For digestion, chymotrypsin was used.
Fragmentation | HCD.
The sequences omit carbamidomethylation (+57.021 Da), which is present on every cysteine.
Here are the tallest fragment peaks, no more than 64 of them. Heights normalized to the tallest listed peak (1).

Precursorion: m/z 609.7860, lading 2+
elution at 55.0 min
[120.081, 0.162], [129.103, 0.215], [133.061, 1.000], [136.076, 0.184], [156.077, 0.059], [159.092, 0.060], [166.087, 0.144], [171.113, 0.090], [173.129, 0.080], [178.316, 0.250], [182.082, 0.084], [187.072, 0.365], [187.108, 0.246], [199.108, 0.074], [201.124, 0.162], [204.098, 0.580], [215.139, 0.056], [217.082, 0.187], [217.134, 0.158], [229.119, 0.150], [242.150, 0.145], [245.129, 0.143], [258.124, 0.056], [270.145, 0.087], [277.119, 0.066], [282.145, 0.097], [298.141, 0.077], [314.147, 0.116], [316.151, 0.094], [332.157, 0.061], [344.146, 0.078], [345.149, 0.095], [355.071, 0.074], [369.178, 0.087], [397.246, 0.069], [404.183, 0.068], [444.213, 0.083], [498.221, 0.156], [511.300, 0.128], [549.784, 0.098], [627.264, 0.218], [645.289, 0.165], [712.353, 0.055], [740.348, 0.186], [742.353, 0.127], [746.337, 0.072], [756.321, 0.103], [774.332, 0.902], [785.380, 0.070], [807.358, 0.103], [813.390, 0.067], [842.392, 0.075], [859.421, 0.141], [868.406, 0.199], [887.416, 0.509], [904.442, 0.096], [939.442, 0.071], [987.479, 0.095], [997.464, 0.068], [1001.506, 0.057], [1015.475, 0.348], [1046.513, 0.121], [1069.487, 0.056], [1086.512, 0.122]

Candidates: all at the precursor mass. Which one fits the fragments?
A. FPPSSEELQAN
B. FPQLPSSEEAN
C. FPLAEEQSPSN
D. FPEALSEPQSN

Option A: FPPSSEELQAN. Matched b and y ions stand at 9 for A, 5 for B, 4 for C and 3 for D.

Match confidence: almost certain, 99%
Explained peaks:
133.061 → y1
204.098 → y2
332.157 → y3
245.129 → b2
645.289 → b6
774.332 → b7
887.416 → b8
1015.475 → b9
1086.512 → b10
187.072 → y2-NH3
314.147 → y3-H2O
756.321 → b7-H2O
997.464 → b9-H2O
1069.487 → b10-NH3
217.134 → a2
746.337 → a7
859.421 → a8
987.479 → a9
217.082 → SE internal
242.150 → LQ internal
282.145 → PPS internal
369.178 → PPSS internal
498.221 → PPSSE internal
627.264 → PPSSEE internal
120.081 → immonium F